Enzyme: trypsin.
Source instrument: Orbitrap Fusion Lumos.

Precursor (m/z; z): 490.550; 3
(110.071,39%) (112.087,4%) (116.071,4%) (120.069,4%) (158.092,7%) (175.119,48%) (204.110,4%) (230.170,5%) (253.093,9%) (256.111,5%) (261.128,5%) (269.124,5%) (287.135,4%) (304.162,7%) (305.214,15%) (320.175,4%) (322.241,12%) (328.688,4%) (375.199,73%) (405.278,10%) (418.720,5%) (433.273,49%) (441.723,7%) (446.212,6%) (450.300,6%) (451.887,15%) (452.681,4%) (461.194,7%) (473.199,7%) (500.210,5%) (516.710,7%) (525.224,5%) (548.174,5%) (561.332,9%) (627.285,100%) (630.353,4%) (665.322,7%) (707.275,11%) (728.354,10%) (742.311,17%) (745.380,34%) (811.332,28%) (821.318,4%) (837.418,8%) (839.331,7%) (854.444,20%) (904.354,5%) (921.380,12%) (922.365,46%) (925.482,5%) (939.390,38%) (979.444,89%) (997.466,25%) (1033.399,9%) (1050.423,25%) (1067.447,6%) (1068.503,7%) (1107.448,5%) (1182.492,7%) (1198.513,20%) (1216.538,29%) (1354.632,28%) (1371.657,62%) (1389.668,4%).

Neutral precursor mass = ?
It comes to 1468.628 Da, via (m/z − 1.00728) × 3.

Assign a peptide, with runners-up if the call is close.
1. [+304.2071]-QQS[+79.9663]DHDAER: 0.99

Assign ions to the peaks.
175.12,y1
304.16,y2
375.20,y3
627.29,y5
742.31,y6
433.27,b1
561.33,b2
158.09,y1-NH3
287.14,y2-NH3
473.20,y4-NH3
811.33,y7-H3PO4
939.39,y8-H3PO4
630.35,b3-H3PO4
745.38,b4-H3PO4
441.72,b5-H3PO4^2
997.47,b6-H3PO4
1068.50,b7-H3PO4
405.28,a1
253.09,internal-DH
110.07,immonium H
112.09,immonium R-NH3
305.21,cleaved tag